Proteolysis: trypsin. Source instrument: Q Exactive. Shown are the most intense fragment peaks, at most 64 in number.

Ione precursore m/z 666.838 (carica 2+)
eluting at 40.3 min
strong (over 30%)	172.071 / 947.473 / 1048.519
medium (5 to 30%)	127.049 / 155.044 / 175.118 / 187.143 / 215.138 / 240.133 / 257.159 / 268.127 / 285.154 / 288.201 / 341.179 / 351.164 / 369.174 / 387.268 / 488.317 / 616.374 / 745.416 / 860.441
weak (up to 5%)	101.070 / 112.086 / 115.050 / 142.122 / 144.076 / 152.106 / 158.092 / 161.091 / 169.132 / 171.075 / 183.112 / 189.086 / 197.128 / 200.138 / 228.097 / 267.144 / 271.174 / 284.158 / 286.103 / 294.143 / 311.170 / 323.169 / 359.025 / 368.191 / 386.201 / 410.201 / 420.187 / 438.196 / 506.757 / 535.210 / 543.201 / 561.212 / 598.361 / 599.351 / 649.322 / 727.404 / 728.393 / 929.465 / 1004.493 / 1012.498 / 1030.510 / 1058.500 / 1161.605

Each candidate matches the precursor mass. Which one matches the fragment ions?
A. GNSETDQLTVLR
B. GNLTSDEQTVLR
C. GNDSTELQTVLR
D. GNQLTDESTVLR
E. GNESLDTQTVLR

GNLTSDEQTVLR (B). In terms of matched b and y ions, the counts are 6 for A, 13 for B, 7 for C, 6 for D and 7 for E.

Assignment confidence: confident
Peak labels: Imm-Q (101.070); Imm-R-NH3 (112.086); a2 (144.076); b2-NH3 (155.044); y1-NH3 (158.092); int TS-CO (161.091); int TS-H2O (171.075); b2 (172.071); y1 (175.118); int LT-CO (187.143); int TS (189.086); int LT-H2O (197.128); int LT (215.138); a3 (257.159); b3-H2O (267.144); b3-NH3 (268.127); y2-NH3 (271.174); b3 (285.154); y2 (288.201); b4-H2O (368.191); b4-NH3 (369.174); b4 (386.201); y3 (387.268); y4 (488.317); y5-H2O (598.361); y5-NH3 (599.351); y5 (616.374); y6-H2O (727.404); y6-NH3 (728.393); y6 (745.416); y7 (860.441); y8-H2O (929.465); y8 (947.473); y9-H2O (1030.510); y9 (1048.519); y10 (1161.605)